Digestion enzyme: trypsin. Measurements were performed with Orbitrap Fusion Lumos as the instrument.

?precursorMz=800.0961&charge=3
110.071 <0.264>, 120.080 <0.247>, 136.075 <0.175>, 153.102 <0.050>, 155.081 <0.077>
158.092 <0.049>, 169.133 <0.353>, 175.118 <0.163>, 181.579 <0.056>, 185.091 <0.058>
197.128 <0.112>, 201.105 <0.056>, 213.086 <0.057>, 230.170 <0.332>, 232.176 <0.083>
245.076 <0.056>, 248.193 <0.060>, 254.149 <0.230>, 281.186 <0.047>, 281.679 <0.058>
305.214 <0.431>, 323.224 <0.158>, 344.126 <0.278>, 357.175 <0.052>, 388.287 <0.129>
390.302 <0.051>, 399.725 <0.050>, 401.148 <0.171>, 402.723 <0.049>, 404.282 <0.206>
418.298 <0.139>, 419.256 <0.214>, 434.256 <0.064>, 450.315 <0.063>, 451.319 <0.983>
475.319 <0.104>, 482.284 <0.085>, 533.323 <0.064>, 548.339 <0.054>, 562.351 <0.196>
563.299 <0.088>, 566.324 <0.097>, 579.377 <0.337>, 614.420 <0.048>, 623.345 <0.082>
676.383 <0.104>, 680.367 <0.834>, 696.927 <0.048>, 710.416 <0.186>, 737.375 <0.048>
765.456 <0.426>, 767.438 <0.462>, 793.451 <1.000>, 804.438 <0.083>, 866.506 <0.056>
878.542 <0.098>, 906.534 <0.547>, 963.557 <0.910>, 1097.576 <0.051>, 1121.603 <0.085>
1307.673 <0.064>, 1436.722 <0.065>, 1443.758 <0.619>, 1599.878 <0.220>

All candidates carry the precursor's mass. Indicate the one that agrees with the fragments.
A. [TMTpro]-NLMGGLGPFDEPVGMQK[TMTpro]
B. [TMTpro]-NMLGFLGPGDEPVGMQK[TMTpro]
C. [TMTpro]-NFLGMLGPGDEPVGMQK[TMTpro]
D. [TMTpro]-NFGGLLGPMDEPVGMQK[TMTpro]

Option D. Ion matches (b and y): 8 for A, 8 for B, 9 for C and 13 for D.

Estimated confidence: very high, 99%
Peak annotations:
793.451	b5
451.319	y1
963.557	b7
680.367	b4
906.534	b6
767.438	y4
305.214	cleaved tag
765.456	a5
169.133	int(PV-28)
579.377	y2
344.126	int(PMD)
120.080	imm. F
254.149	int(PVG)
419.256	b1
562.351	y2-17
710.416	y3
401.148	int(GPMD)
197.128	int(PV)
878.542	a6
566.324	b2
482.284	y6^2
623.345	b3
155.081	int(GP)
281.679	y2-17^2
245.076	int(DE)
866.506	y5